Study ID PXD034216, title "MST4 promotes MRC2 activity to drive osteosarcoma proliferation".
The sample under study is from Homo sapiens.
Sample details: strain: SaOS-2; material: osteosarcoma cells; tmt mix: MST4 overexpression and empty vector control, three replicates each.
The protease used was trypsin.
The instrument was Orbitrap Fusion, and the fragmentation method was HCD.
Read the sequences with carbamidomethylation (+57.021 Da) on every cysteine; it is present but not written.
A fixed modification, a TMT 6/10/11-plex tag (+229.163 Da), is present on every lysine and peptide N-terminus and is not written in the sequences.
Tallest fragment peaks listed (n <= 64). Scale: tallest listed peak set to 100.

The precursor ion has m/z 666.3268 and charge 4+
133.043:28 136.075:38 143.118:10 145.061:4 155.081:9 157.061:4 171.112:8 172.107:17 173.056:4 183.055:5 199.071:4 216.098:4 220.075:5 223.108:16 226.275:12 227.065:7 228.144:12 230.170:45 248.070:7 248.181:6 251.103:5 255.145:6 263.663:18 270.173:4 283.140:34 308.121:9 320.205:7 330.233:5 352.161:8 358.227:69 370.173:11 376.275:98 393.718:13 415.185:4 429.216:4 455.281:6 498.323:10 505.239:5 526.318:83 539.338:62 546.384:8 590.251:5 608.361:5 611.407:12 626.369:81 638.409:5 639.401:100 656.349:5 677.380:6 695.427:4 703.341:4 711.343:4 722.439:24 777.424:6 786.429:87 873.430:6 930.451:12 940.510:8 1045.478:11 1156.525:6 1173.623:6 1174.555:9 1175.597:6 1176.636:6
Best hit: QPAIM[Oxidation]PGQSYGLEDGSCSYK - 0.99
Monoisotopic mass: 2661.2820 Da
Backbone bonds with an ion: 12 of 19
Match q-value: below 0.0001
Protein's organism: Homo sapiens
Residues the ladder does not order: P6-G7, Q8-E13, S16-C17
Interpreted peaks:
133.043 28 immonium C(cam)
136.075 38 immonium Y
143.118 10 GL-CO internal
145.061 4 GS internal
155.081 9 PG internal
157.061 4 ?
171.112 8 GL internal
172.107 17 ?
173.056 4 DG internal
183.055 5 ?
199.071 4 ?
216.098 4 QS internal
220.075 5 SC-CO internal
223.108 16 SY-CO internal
226.275 12 ?
227.065 7 ?
228.144 12 ?
230.170 45 whole tag
248.070 7 SC internal
248.181 6 ?
251.103 5 SY internal
255.145 6 ?
263.663 18 ?
270.173 4 y2++
283.140 34 PGQ internal
308.121 9 SYG internal
320.205 7 ?
330.233 5 a1
352.161 8 ?
358.227 69 b1
370.173 11 PGQS internal
376.275 98 y1
393.718 13 ?
415.185 4 ?
429.216 4 PAIM[Oxidation] internal
455.281 6 b2
498.323 10 a3
505.239 5 ?
526.318 83 b3
539.338 62 y2
546.384 8 ?
590.251 5 ?
608.361 5 y3-H2O
611.407 12 a4
626.369 81 y3
638.409 5 ?
639.401 100 b4
656.349 5 ?
677.380 6 ?
695.427 4 ?
703.341 4 ?
711.343 4 ?
722.439 24 b5-CH4SO
777.424 6 ?
786.429 87 b5
873.430 6 y5
930.451 12 y6
940.510 8 b7
1045.478 11 y7
1156.525 6 ?
1173.623 6 ?
1174.555 9 ?
1175.597 6 ?
1176.636 6 ?